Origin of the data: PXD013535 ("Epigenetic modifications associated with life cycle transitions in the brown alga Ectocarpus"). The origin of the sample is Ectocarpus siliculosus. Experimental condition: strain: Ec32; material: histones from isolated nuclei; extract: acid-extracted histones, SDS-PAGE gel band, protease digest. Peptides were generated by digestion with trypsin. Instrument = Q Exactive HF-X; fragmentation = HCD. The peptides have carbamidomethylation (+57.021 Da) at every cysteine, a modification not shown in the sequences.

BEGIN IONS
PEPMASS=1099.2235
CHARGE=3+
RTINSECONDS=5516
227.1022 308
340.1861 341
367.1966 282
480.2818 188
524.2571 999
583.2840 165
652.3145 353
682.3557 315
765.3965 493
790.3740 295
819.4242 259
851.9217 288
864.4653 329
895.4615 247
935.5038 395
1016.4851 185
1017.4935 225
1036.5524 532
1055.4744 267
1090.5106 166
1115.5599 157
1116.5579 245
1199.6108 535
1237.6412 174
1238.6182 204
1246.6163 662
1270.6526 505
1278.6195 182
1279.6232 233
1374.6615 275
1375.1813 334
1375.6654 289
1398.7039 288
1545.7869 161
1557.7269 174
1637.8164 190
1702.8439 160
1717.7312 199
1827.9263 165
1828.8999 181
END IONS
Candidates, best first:
1. PELWGVNVQTLSGSPANFQAYTAVLQPHDR [0.99]
Modifications: none
Theoretical neutral mass: 3294.6422 Da
Protein: Serine hydroxymethyltransferase (SHMT2, D8LUA3)
Residues: 111-140
Taxon: Ectocarpus siliculosus
Measured neutral mass: 3294.649 Da
Termini: one end was not made by the enzyme
Residues whose order the peaks leave open: P1-E2, W4-G5, N7-V8, Q9-L11, S12-S14, P15-N17, P27-R30
Assignments:
ion	m/z
b(2)	227.1022
b(3)	340.1861
y(4)	524.2571
b(5)	583.2840
y(5)	652.3145
b(6)	682.3557
y(6)	765.3965
y(7)	864.4653
b(8)	895.4615
y(8)	935.5038
y(9)	1036.5524
y(10)	1199.6108
b(11)	1237.6412
y(11)	1270.6526
y(12)	1398.7039
y(13)	1545.7869
y(16)	1827.9263